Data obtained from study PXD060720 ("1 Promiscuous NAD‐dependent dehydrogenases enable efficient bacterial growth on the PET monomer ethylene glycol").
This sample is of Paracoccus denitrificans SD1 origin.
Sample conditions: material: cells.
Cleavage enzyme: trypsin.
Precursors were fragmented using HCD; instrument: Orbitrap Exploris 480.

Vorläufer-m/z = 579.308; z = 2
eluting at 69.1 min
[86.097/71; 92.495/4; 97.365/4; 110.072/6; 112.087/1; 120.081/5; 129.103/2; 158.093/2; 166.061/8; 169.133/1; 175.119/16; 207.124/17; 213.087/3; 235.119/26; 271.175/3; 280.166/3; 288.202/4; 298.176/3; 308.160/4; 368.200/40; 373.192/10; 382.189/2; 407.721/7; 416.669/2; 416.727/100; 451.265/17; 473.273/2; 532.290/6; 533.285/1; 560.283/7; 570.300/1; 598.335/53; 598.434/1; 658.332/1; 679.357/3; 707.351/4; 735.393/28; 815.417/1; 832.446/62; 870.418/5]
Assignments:
mz,ion
86.097,immonium L/I
110.072,immonium H
112.087,immonium R-NH3
120.081,immonium F
158.093,y1-NH3
175.119,y1
207.124,internal PH-CO
213.087,b2
235.119,internal PH
271.175,y2-NH3
288.202,y2
298.176,a3
308.160,b3-H2O
368.200,y5²⁺
382.189,internal PHF
416.727,y6²⁺
451.265,y3
473.273,y7²⁺
532.290,a5
560.283,b5
570.300,p-H2O²⁺
598.335,y4
658.332,internal PHFYL
679.357,a6
707.351,b6
735.393,y5
815.417,y6-NH3
832.446,y6
870.418,b7
ID: (pyro)-QTIPHFYLR
Reliability: high
Molecular formula: C56H80N14O13
Share of listed intensity explained: 92%
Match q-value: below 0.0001
From protein: Acetyltransferase component of pyruvate dehydrogenase complex (Pden_3890, A1B8W2)
Protein positions: 229-237
Protein's organism: Paracoccus denitrificans
Neutral mass: 1156.601 Da
Order not shown by the fragments: Q1-T2